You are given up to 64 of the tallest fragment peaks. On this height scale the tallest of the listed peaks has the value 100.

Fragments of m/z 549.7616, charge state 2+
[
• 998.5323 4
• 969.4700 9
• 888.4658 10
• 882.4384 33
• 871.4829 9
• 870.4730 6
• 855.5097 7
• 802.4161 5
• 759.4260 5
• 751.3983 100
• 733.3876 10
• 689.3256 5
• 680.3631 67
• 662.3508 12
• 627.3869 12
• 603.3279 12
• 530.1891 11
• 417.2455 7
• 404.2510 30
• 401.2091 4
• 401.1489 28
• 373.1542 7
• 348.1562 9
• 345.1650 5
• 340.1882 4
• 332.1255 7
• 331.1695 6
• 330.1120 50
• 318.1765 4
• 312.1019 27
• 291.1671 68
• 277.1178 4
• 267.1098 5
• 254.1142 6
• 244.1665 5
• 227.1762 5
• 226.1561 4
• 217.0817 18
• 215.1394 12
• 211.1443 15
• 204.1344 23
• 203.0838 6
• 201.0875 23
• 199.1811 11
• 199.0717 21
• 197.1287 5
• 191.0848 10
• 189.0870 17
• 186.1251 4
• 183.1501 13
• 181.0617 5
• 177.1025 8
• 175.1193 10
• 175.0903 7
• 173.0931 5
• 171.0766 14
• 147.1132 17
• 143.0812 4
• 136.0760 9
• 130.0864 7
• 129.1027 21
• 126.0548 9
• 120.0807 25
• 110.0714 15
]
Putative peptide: ESMAEFLSGK [secure]
Modified residues: none
Intensity explained: 67%
Measured neutral mass: 1097.509 Da
Fragment annotation: y1 at 147.1132, y2 at 204.1344, y3 at 291.1671, y4 at 404.2510, y6 at 680.3631, y7 at 751.3983, y8 at 882.4384, y9 at 969.4700, b2 at 217.0817, y1-H2O at 129.1027, y1-NH3 at 130.0864, y2-H2O at 186.1251, y6-H2O at 662.3508, y7-H2O at 733.3876, b2-H2O at 199.0717, b3-H2O at 330.1120, b4-H2O at 401.1489, b5-H2O at 530.1891, a2 at 189.0870, internal AE-CO at 173.0931, internal MA-CO at 175.0903, internal AE at 201.0875, internal MA at 203.0838, internal EF at 277.1178, internal MAE at 332.1255, internal AEF at 348.1562, imm(F) at 120.0807

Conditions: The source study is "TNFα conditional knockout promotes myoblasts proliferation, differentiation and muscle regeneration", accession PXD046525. Sample organism: Mus musculus. Digestion protease: trypsin. Spectra were acquired by HCD fragmentation; the instrument was Orbitrap Exploris 480.